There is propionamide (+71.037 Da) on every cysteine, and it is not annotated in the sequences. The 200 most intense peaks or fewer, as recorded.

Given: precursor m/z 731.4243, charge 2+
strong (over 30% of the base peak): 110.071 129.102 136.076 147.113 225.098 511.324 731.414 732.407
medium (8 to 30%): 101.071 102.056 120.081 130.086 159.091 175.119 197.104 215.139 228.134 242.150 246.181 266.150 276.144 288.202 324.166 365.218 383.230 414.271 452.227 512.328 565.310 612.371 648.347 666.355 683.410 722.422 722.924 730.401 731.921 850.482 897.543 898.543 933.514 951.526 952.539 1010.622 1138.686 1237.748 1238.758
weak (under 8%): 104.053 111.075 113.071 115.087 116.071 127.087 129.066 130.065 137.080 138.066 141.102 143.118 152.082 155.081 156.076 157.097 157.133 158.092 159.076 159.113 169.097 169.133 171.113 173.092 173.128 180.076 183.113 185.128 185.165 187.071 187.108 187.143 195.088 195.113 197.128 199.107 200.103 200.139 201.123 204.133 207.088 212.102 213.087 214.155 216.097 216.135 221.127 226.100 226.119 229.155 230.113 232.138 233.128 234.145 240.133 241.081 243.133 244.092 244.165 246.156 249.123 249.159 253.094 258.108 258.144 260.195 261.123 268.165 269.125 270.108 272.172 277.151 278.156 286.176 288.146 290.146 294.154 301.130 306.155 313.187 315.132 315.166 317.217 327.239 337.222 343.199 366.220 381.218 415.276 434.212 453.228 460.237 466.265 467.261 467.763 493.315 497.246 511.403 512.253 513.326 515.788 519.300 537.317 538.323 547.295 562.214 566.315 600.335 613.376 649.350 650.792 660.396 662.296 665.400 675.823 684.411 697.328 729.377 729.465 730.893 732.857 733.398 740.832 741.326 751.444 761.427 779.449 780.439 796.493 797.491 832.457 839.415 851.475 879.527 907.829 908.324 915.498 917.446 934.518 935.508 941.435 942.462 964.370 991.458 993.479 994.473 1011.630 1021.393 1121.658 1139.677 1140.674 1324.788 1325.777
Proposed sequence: HSVQITIATPPAVK
Assignment confidence: 99%
Mods: none; Error: -0.7 ppm; Backbone bonds with an ion: 13 of 13; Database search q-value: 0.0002; Source protein: Sushi domain-containing protein 1 (SUSD1, Q6UWL2); Residues: 480-493; Taxon: Homo sapiens; Observed mass: 1460.834 Da
Marked peaks: [(110.071, "immonium H"), (511.324, "y5"), (225.098, "b2"), (129.102, "y1-H2O"), (147.113, "y1"), (512.328, "y5 isotope"), (266.150, "int(PPA)"), (897.543, "y9"), (452.227, "b4"), (130.086, "y1-NH3"), (933.514, "b9-H2O"), (365.218, "int(PPAV)"), (324.166, "b3"), (414.271, "y4"), (565.310, "b5"), (101.071, "immonium Q"), (722.422, "p-H2O++"), (612.371, "y6"), (951.526, "b9"), (722.924, "p-H2O++ isotope"), (850.482, "b8"), (683.410, "y7"), (1237.748, "y12"), (242.150, "int(QI)"), (215.139, "int(IT)"), (1010.622, "y10"), (898.543, "y9 isotope"), (1138.686, "y11"), (1238.758, "y12 isotope"), (228.134, "int(VQ)"), (666.355, "b6"), (246.181, "y2"), (197.104, "a2"), (383.230, "int(IATP)"), (648.347, "b6-H2O"), (761.427, "b7-H2O"), (537.317, "a5"), (796.493, "y8"), (306.155, "b3-H2O"), (934.518, "b9-H2O isotope"), (1324.788, "y13"), (171.113, "int(AV)"), (779.449, "b7"), (187.108, "int(SV)"), (268.165, "int(PAV)"), (155.081, "int(AT-H2O)"), (143.118, "int(AV-CO)"), (613.376, "y6 isotope"), (315.166, "int(SVQ)"), (157.133, "int(IA-CO)"), (185.128, "int(IA)"), (199.107, "int(TP)"), (197.128, "int(IT-H2O)"), (200.139, "int(VQ-CO)"), (366.220, "int(PPAV) isotope"), (226.100, "b2 isotope"), (207.088, "b2-H2O"), (467.261, "b9-H2O++"), (797.491, "y8 isotope"), (187.143, "int(IT-CO)"), (169.097, "int(PA)"), (159.113, "int(SV-CO)"), (111.075, "immonium H isotope"), (515.788, "b10-H2O++"), (173.092, "int(AT)"), (195.113, "int(PP)"), (1011.630, "y10 isotope"), (513.326, "y5 2nd isotope"), (751.444, "a7"), (434.212, "b4-H2O"), (317.217, "y3"), (453.228, "b4 isotope"), (141.102, "int(PA-CO)"), (649.350, "b6-H2O isotope"), (547.295, "b5-H2O"), (229.155, "y2-NH3"), (214.155, "int(QI-CO)"), (1121.658, "y11-NH3"), (381.218, "b7-H2O++"), (467.763, "b9-H2O++ isotope"), (684.411, "y7 isotope"), (665.400, "y7-H2O"), (538.323, "a5 isotope"), (566.315, "b5 isotope"), (879.527, "y9-H2O"), (286.176, "int(TIA)"), (343.199, "int(QIT)"), (415.276, "y4 isotope")]

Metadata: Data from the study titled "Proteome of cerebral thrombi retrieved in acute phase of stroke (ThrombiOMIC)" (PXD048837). The origin of the sample is Homo sapiens. Sample details: material: cerebral thrombus; clinical group: acute ischemic stroke with large vessel occlusion; treatment: mechanical thrombectomy; extract: gel portion 130-40 kDa, in-gel tryptic digest. Digestion: trypsin. Fragmentation by HCD; spectra measured on Q Exactive.